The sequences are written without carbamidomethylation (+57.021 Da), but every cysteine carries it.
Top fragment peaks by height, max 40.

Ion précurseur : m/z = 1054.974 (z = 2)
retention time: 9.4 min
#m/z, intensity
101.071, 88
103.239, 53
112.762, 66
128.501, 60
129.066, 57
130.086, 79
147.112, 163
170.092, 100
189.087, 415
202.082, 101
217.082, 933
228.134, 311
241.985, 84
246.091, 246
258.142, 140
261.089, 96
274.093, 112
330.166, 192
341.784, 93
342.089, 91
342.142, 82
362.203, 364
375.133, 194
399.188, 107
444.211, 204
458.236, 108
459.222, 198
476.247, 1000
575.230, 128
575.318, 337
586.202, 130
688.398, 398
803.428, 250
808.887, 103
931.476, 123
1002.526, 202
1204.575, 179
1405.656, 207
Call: SELNMESNSDAQDLVNSQK
Match probability: 99%
Modifications: none
Calculated mass: 2107.9328 Da
Intensity explained: 84%
Bond coverage: 13 of 18
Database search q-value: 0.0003
Residues the ladder does not order: S1-E2, M5-E6, S7-N8, S9-D10, S17-Q18
Annotated peaks: 101.071 -> imm(Q) | 130.086 -> y1-NH3 | 147.112 -> y1 | 189.087 -> a2 | 202.082 -> int(SN) | 217.082 -> b2 | 228.134 -> int(LN) | 246.091 -> int(NM) | 258.142 -> y2-NH3 | 261.089 -> int(ME) | 330.166 -> b3 | 362.203 -> y3 | 375.133 -> int(NME) | 444.211 -> b4 | 458.236 -> y4-H2O | 459.222 -> y4-NH3 | 476.247 -> y4 | 575.318 -> y5 | 688.398 -> y6 | 803.428 -> y7 | 931.476 -> y8 | 1002.526 -> y9 | 1204.575 -> y11 | 1405.656 -> y13

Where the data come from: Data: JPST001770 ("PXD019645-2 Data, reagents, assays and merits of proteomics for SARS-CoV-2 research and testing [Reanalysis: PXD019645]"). The study provides deep-scale proteomes of cell lines used in SARS-CoV-2 research (Calu-3, Caco-2, ACE2-transfected A549 and Vero E6) and follows proteome changes in Vero E6 cells on viral infection. It also builds spectral libraries for DIA and PRM assays of SARS-CoV-2 proteins. Cleavage enzyme: trypsin. The mass spectrometer was Orbitrap Fusion Lumos.